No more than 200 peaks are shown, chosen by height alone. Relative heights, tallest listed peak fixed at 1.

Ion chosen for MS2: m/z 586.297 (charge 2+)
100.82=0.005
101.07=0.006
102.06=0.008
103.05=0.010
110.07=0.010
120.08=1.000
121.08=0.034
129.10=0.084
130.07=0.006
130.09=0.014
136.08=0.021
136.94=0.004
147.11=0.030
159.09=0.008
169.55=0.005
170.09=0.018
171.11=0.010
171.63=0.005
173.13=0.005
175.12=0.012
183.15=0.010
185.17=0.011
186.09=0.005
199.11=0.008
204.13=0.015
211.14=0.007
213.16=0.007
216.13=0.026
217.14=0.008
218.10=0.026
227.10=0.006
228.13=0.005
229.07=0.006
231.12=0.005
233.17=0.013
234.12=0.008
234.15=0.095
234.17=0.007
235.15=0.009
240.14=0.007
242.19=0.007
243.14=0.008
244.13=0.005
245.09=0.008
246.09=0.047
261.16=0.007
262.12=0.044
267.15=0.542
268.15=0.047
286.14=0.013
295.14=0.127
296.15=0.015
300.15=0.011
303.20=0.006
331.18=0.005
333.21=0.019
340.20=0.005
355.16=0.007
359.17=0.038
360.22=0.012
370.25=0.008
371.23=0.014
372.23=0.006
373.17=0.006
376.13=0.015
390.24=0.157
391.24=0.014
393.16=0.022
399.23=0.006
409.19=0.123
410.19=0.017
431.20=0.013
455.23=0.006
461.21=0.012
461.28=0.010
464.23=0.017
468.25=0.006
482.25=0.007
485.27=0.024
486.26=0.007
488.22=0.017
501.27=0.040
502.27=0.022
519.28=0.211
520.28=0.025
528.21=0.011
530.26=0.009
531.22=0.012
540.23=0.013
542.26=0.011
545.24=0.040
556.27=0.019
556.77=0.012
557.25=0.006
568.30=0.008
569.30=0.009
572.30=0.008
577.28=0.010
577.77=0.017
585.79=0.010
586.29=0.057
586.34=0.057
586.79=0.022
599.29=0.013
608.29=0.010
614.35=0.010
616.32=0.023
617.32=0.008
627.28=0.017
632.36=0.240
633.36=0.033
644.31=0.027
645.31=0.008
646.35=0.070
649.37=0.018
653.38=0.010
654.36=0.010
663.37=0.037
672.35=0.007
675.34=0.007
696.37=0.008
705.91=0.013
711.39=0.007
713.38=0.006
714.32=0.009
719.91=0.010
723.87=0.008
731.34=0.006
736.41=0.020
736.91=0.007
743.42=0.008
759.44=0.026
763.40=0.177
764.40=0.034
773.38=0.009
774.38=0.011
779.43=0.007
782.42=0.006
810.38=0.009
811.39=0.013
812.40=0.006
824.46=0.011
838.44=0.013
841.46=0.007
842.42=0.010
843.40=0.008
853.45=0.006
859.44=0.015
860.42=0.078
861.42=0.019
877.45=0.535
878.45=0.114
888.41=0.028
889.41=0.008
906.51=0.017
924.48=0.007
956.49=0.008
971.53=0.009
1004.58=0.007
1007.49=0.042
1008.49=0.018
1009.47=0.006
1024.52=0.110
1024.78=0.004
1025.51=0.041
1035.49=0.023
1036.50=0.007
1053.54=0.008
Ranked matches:
1. FFNMIEGVSK: 0.99
Formula: C54H82N12O15S; Matched intensity: 77%; Cleavages seen: 9 of 9; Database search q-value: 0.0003; Protein: Large ribosomal subunit protein uL6 (rplF, F0RF07); Protein positions: 71-80; Taxon: Cellulophaga lytica; Precursor neutral mass: 1170.579 Da; Termini: one end was not made by the enzyme; Residues whose order the peaks leave open: none
Peak identities: 120.08 (F immonium), 267.15 (a2), 877.45 (y8), 632.36 (y6), 519.28 (y5), 763.40 (y7), 390.24 (y4), 295.14 (b2), 409.19 (b3), 878.45 (y8 13C), 1024.52 (y9), 234.15 (y2), 129.10 (y1-18), 860.42 (y8-17), 586.29 (precursor(2+)), 246.09 (internal NM), 268.15 (a2 13C), 262.12 (internal FN), 1007.49 (y9-17), 1025.51 (y9 13C), 501.27 (y5-18), 359.17 (internal NMI), 764.40 (y7 13C), 121.08 (F immonium 13C), 633.36 (y6 13C), 147.11 (y1), 216.13 (y2-18), 218.10 (internal NM-28), 520.28 (y5 13C), 586.79 (precursor(2+) 13C), 502.27 (y5-18 13C), 393.16 (internal FNM), 861.42 (y8-17 13C), 333.21 (y3), 1008.49 (y9-17 13C), 488.22 (internal NMIE), 859.44 (y8-18), 296.15 (b2 13C), 130.09 (y1-17), 391.24 (y4 13C), 540.23 (b4), 286.14 (internal EGV), 431.20 (internal MIEG), 300.15 (internal IEG), 235.15 (y2 13C), 243.14 (internal IE), 102.06 (E immonium), 217.14 (y2-18 13C), 372.23 (y4-18)

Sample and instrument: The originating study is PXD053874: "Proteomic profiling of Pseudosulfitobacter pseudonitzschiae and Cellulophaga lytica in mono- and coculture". Organisms in this study: Cellulophaga lytica and Pseudosulfitobacter pseudonitzschiae. Conditions of this sample: material: cells from agar colonies; medium: RMAR agar (1.2% agar). Proteins were cut into peptides with trypsin. The instrument in this experiment was Orbitrap Exploris 480; ions were fragmented by HCD.